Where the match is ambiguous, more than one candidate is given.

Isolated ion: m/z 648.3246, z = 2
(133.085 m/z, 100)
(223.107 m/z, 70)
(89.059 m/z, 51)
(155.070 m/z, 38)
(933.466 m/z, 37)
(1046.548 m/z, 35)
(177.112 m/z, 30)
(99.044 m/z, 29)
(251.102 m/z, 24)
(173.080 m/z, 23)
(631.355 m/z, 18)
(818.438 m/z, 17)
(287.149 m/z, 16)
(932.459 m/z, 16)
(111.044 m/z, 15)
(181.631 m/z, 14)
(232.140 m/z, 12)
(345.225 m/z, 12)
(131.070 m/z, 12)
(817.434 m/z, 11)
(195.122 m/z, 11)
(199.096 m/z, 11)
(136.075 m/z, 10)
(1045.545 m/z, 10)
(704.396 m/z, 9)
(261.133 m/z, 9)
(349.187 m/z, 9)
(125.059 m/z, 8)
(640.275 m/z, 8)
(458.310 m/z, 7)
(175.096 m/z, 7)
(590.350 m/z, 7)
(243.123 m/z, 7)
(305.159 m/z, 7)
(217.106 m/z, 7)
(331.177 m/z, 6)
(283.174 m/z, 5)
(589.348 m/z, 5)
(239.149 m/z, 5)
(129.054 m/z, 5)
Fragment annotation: 232.140 = y2, 345.225 = y3, 458.310 = y4, 589.348 = y5, 817.434 = y7, 932.459 = y8, 1045.545 = y9, 251.102 = b2, 223.107 = a2, 136.075 = imm. Y
Peptide call: SYLDNNMLLGR
Match probability: 0.99
Also possible: -
Explained intensity: 24% | Order not fixed by the main ion series: S1-Y2, G10-R11

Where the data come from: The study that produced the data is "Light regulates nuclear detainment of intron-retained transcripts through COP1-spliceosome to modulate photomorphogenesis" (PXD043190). Derived from Arabidopsis thaliana. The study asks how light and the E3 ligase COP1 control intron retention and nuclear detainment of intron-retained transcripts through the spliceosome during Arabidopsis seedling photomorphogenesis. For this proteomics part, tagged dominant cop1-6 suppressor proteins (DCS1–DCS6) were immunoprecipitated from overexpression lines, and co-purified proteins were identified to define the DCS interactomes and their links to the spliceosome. Recorded for this sample: genotype: DCS2 overexpression (YFP tag); treatment: immunoprecipitation bait DCS2 (YFP tag). Proteolysis: trypsin. Instrument = Orbitrap Fusion; fragmentation = HCD.